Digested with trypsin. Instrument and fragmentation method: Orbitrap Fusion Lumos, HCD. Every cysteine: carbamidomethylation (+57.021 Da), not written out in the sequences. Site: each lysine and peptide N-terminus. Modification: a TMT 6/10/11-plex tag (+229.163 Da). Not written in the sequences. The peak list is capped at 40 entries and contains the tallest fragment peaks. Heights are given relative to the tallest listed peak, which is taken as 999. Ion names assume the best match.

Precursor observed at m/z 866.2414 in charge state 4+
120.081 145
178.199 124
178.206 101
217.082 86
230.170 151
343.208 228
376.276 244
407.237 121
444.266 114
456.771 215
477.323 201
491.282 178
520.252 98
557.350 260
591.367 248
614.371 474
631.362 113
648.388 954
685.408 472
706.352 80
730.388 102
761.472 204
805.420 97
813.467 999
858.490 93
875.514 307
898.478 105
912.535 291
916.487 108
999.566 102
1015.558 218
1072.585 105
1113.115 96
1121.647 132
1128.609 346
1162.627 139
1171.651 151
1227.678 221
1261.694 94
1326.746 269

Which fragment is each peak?
376.276,y1 +K
477.323,y2 +T
591.367,y3 +N
648.388,y4 +G
761.472,y5 +L
875.514,y6 +N
1121.647,y8 +FV
444.266,b2 +DV
557.350,b3 +L
614.371,b4 +G
685.408,b5 +A
813.467,b6 +Q
912.535,b7 +V
999.566,b8 +S
1128.609,b9 +E
1227.678,b10 +V
1326.746,b11 +V
631.362,y4-NH3
858.490,y6-NH3
1113.115,b20-NH3²⁺
217.082,internal SE
520.252,internal PEHGV
120.081,imm F
230.170,tag ion

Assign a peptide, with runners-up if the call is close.
DVLGAQVSEVVPLPEHGVSVVFVNLGNTK [very high]

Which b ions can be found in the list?
b2, b3, b4, b5, b6, b7, b8, b9, b10 and b11.

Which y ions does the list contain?
y1, y2, y3, y4, y5, y6 and y8.

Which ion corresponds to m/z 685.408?
m/z 685.408 corresponds to b5, i.e. the first 5 residues (DVLGA), charge 1+.

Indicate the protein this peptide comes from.
Methylmalonyl-CoA epimerase, mitochondrial (Mcee, Q9D1I5), residues 69 to 97.